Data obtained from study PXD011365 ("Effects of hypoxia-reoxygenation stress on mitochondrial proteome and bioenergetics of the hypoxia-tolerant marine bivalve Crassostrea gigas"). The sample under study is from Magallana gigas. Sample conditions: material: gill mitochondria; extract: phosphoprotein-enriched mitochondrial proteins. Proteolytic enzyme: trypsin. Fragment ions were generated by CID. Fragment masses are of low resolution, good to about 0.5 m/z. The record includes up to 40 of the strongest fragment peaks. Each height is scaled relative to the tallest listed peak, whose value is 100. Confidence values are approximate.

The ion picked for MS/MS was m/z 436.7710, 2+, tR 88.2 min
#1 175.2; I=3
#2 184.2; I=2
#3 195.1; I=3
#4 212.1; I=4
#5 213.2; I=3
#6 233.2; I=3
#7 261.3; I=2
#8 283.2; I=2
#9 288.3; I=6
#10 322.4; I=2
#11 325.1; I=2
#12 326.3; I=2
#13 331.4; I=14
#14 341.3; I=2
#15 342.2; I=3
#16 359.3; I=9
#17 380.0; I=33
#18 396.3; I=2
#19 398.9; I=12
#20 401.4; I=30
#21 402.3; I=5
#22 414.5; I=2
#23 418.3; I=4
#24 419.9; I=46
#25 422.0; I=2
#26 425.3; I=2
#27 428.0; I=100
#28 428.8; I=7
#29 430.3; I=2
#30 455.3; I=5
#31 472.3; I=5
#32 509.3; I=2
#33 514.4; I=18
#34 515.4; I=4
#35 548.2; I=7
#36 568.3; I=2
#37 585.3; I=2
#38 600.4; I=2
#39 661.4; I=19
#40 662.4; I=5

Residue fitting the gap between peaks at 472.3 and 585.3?
Gap 113.0: leucine or isoleucine (L/I), residue mass 113.1.

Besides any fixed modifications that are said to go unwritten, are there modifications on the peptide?
No, none.

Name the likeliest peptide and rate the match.
NPFIILR (98%)

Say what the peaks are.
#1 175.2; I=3 y1
#2 184.2; I=2 unassigned
#3 195.1; I=3 b2-NH3
#4 212.1; I=4 b2
#5 213.2; I=3 unassigned
#6 233.2; I=3 unassigned
#7 261.3; I=2 unassigned
#8 283.2; I=2 unassigned
#9 288.3; I=6 y2
#10 322.4; I=2 unassigned
#11 325.1; I=2 unassigned
#12 326.3; I=2 unassigned
#13 331.4; I=14 y5 2+ or a3
#14 341.3; I=2 b3-H2O
#15 342.2; I=3 b3-NH3
#16 359.3; I=9 b3
#17 380.0; I=33 y6 2+
#18 396.3; I=2 unassigned
#19 398.9; I=12 unassigned
#20 401.4; I=30 y3
#21 402.3; I=5 y3 isotope
#22 414.5; I=2 unassigned
#23 418.3; I=4 unassigned
#24 419.9; I=46 unassigned
#25 422.0; I=2 unassigned
#26 425.3; I=2 unassigned
#27 428.0; I=100 parent-H2O 2+
#28 428.8; I=7 unassigned
#29 430.3; I=2 unassigned
#30 455.3; I=5 b4-NH3
#31 472.3; I=5 b4
#32 509.3; I=2 unassigned
#33 514.4; I=18 y4
#34 515.4; I=4 y4 isotope
#35 548.2; I=7 unassigned
#36 568.3; I=2 unassigned
#37 585.3; I=2 b5
#38 600.4; I=2 unassigned
#39 661.4; I=19 y5
#40 662.4; I=5 y5 isotope

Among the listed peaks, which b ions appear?
b2, b3, b4 and b5.